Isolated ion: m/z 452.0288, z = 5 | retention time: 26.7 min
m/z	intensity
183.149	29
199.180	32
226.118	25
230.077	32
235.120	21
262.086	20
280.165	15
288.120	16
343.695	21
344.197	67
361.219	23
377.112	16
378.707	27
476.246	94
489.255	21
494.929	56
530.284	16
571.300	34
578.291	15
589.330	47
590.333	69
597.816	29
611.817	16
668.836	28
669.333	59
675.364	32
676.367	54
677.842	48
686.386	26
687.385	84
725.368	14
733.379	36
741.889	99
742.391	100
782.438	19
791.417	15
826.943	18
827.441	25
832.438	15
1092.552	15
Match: GAVDGGM(ox)AVPHRPNRFPGYNK [90%]
Mods: oxidation on M7 | Chemical formula: C98H150N32O28S | Monoisotopic mass: 2255.1018 Da | Bond coverage: 6 of 20 | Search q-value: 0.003 | Neutral mass: 2255.108 Da | Stretches of unproven order: G1-M7, P10-R12, P13-R15, P17-K21
Annotated peaks:
y5	578.291
y6	725.368
y9	1092.552
y12++	741.889
y12+++	494.929
y13++	791.417
y14++	826.943
y12-NH3++	733.379
y12++ isotope	742.391
y14++ isotope	827.441
Another precursor seems to contribute: AGSPLDVSR (2+, m/z 451.24): y3 361.219, y4 476.246, y5 589.330, y6 686.386

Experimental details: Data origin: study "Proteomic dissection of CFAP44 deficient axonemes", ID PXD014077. Species sampled: Leishmania mexicana MHOM/GT/2001/U1103. The sample: strain: MHOM/GT/2001/U1103 Cas9 T7; material: flagellar skeletons (axonemes) of promastigotes; genotype: parental (Cas9 T7); extract: detergent- and salt-insoluble flagellar skeleton fraction. Proteolysis: trypsin. For these measurements the instrument was Q Exactive and fragmentation was done by HCD.